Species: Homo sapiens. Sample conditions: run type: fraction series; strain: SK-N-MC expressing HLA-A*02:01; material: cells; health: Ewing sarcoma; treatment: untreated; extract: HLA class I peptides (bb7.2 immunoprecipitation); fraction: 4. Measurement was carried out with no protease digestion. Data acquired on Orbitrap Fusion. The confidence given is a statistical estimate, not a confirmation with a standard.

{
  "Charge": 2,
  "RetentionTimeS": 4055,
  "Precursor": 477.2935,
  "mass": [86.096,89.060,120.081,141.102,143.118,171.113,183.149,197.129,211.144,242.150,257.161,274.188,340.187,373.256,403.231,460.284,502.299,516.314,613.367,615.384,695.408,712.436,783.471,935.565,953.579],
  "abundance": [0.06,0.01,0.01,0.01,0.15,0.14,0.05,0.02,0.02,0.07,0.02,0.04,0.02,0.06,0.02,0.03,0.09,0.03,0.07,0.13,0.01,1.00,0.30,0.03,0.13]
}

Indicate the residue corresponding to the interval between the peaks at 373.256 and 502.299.
The observed gap, 129.043, agrees with the residue mass of glutamate (E), 129.043.

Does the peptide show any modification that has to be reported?
No modification to report.

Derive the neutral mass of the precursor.
Subtract 1.00728 from the m/z and multiply the result by 2: 952.572 Da.

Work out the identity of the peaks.
274.19 -> y2 +RV; 373.26 -> y3 +V; 502.30 -> y4 +E; 615.38 -> y5 +L; 712.44 -> y6 +P; 783.47 -> y7 +A; 171.11 -> b2 +GL; 242.15 -> b3 +A; 257.16 -> y2-NH3; 695.41 -> y6-NH3; 143.12 -> a2; 953.58 -> p; 183.15 -> int. PL-CO; 211.14 -> int. PL; 340.19 -> int. PLE; 86.10 -> L/I immonium

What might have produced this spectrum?
GLAPLEVRV
Est. probability: 0.99

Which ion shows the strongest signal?
The ion at m/z 712.436 is y6, corresponding to the last 6 residues (PLEVRV), charge 1+.

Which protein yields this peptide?
Filamin-B (FLNB, O75369), residues 1451 to 1459.

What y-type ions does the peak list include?
y2, y3, y4, y5, y6 and y7.